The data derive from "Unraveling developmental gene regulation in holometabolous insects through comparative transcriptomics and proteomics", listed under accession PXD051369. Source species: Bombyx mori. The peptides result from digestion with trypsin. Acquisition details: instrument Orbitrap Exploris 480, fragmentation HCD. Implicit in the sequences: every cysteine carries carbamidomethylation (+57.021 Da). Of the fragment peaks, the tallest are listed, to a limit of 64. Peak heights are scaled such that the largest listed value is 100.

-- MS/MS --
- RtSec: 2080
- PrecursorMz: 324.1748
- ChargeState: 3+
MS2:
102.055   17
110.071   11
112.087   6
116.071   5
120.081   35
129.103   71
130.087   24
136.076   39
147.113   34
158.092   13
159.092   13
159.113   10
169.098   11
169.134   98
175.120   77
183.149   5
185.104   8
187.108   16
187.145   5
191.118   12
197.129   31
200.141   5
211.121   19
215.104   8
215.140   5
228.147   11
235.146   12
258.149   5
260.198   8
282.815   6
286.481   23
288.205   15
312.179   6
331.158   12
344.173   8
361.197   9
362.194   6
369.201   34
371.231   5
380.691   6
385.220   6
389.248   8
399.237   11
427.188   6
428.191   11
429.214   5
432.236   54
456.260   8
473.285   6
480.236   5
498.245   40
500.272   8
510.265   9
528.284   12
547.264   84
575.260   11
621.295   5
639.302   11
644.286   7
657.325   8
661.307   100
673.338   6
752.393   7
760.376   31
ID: IPVYEGHR (almost certain, 99%)
Chemical formula: C44H67N13O12
Mass error: -0.7 ppm
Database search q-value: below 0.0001
Observed mass: 969.503 Da
Labelled peaks: y1 (175.120); y2 (312.179); y3 (369.201); y3++ (185.104); y4 (498.245); y5 (661.307); y5++ (331.158); y6 (760.376); y6++ (380.691); y7++ (429.214); y7+++ (286.481); y1-NH3 (158.092); y4-H2O (480.236); y5-NH3 (644.286); a2 (183.149); immonium E (102.055); immonium H (110.071); immonium R-NH3 (112.087); immonium Y (136.076)